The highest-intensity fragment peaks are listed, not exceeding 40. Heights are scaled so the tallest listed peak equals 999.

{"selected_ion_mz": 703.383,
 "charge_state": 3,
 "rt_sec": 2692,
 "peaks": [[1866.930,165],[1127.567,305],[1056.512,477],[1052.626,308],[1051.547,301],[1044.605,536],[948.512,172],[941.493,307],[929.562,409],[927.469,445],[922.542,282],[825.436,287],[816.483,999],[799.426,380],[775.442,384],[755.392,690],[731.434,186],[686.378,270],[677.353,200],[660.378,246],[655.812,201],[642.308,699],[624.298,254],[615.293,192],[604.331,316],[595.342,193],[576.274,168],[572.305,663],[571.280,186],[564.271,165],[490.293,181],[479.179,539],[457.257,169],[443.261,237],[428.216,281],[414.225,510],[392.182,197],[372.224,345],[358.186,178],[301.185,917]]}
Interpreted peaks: y(3) +PGK = 301.185 | y(4) +A = 372.224 | y(5) +A = 443.261 | y(6) +E = 572.305 | y(8) +NI = 799.426 | y(10) +EQ = 1056.512 | y(11) +A = 1127.567 | y(19) 2+ = 941.493 | internal NIEA = 428.216
Assignment: LIPSDISAALAEQNIEAAPGK - probable
Molecular formula: C92H154N24O32
Share of listed intensity explained: 28%
Cleavages seen: 8 of 20
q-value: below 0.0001
Measured neutral mass: 2107.127 Da
Order not fixed by the main ion series: P3-L10, E12-Q13, N14-I15, P19-K21
Likely interfering peptide: AEYDILVNELTK/2 at m/z 704.37, with b(4) = 479.179 | y(5) = 604.331 | y(7) = 816.483 | y(8) = 929.562

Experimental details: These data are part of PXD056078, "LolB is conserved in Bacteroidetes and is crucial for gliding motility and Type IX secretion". The sample analysed here came from Flavobacterium johnsoniae. Digestion protease: trypsin. Acquired on timsTOF Pro.